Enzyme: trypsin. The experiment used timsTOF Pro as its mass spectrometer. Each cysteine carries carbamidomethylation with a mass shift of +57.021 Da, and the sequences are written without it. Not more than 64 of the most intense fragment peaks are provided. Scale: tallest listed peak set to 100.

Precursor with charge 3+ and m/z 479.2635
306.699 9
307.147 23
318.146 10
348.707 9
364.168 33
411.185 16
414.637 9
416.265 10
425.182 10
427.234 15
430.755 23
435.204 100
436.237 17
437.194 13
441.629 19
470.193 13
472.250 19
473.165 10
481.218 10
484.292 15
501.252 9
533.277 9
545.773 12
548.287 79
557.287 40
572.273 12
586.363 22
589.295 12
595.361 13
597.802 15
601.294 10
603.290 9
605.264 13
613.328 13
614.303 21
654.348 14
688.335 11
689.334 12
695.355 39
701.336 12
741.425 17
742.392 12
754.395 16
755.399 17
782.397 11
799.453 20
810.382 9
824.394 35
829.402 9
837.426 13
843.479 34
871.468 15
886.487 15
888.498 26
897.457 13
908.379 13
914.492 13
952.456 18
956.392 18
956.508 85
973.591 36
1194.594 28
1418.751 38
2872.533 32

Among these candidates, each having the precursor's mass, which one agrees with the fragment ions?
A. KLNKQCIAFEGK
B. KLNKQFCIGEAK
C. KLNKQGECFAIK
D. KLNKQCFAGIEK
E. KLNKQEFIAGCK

Chosen: E (KLNKQEFIAGCK).

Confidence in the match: 99%
Fragment assignments: 307.147 is y2 | 364.168 is y3 | 435.204 is y4 | 548.287 is y5 | 695.355 is y6 | 824.394 is y7 | 952.456 is y8 | 1194.594 is y10 | 597.802 is y10^2 | 654.348 is y11^2 | 306.699 is b5^2 | 741.425 is b6 | 888.498 is b7 | 589.295 is y10-NH3^2 | 595.361 is b5-NH3 | 871.468 is b7-NH3 | 436.237 is b7-NH3^2 | 484.292 is internal-LNKQ | 533.277 is internal-KQEF